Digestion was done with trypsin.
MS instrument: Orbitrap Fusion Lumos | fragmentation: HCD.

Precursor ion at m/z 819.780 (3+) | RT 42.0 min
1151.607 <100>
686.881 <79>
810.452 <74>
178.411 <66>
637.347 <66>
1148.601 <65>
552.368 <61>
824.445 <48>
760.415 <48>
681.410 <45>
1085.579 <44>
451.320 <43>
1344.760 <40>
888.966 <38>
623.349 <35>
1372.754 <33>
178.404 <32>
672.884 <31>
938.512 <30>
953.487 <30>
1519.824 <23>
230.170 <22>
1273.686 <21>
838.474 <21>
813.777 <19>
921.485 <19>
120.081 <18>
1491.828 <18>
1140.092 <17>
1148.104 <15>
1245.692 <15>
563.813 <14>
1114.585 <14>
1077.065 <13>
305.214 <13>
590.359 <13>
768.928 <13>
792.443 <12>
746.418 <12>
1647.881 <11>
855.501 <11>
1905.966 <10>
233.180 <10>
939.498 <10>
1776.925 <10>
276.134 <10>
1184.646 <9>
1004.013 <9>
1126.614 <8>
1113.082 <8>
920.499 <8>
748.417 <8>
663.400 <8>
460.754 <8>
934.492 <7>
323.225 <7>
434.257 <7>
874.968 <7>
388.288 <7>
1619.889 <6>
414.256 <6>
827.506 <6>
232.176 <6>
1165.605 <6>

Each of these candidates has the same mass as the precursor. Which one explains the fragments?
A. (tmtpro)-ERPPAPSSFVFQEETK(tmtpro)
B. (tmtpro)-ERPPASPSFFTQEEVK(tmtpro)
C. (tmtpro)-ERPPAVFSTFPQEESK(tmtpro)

(tmtpro)-ERPPAPSSFVFQEETK(tmtpro), choice A. Matched b and y ions by option: 26 for A, 11 for B and 6 for C.

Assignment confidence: 99%
Peak assignments: 120.081 -> Imm-F; 276.134 -> int. FQ; 305.214 -> cleaved tag; 434.257 -> b1; 451.320 -> y1; 460.754 -> y5-H2O++; 552.368 -> y2; 563.813 -> b8++; 590.359 -> b2; 637.347 -> b9++; 663.400 -> y3-H2O; 681.410 -> y3; 686.881 -> b10++; 760.415 -> b11++; 792.443 -> y4-H2O; 810.452 -> y4; 813.777 -> precursor-H2O+++; 824.445 -> b12++; 827.506 -> a5; 838.474 -> b5-NH3; 855.501 -> b5; 888.966 -> b13++; 920.499 -> y5-H2O; 921.485 -> y5-NH3; 934.492 -> y14++; 938.512 -> y5; 953.487 -> b14++; 1004.013 -> b15++; 1085.579 -> y6; 1126.614 -> b8; 1184.646 -> y7; 1245.692 -> a9; 1273.686 -> b9; 1344.760 -> a10; 1372.754 -> b10; 1491.828 -> a11; 1519.824 -> b11; 1619.889 -> a12; 1647.881 -> b12; 1776.925 -> b13; 1905.966 -> b14